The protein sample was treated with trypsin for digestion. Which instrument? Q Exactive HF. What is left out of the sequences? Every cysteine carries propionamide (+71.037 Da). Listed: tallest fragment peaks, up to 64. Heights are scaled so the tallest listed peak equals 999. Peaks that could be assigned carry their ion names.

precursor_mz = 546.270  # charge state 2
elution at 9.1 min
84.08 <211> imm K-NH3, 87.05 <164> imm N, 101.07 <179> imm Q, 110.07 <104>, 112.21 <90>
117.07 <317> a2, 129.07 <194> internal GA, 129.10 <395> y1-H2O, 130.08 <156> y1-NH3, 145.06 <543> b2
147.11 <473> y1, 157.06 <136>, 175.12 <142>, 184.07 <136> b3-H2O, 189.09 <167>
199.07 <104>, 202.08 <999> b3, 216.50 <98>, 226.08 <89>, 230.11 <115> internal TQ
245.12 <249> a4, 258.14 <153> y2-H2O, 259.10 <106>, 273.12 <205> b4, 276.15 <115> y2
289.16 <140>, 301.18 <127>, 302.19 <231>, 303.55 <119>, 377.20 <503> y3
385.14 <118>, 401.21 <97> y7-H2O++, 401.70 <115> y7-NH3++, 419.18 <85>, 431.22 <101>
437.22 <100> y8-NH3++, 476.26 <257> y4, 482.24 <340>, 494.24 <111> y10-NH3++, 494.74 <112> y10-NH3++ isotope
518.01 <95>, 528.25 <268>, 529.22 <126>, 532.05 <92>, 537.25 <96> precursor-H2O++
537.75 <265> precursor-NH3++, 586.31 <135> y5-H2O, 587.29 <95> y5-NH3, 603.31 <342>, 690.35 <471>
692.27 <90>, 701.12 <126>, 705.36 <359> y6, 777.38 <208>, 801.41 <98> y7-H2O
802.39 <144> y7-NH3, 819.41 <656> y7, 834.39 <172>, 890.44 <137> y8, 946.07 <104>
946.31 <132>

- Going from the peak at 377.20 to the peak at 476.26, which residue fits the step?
  Gap of 99.06 observed, consistent with residue mass 99.07 for valine (V).

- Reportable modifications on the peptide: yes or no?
  The answer is no.

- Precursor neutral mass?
  1090.525 Da, the result of (m/z minus 1.00728) times 2.

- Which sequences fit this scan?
  SGGANTQVTEK, probability 0.99

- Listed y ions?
  y1, y2, y3, y4, y6, y7 and y8.

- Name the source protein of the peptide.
  HECT-type E3 ubiquitin transferase (HECW1, F1N0L0), residues 1413 to 1423.

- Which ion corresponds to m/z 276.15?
  m/z 276.15, ion y2, the last 2 residues (EK), charge 1+.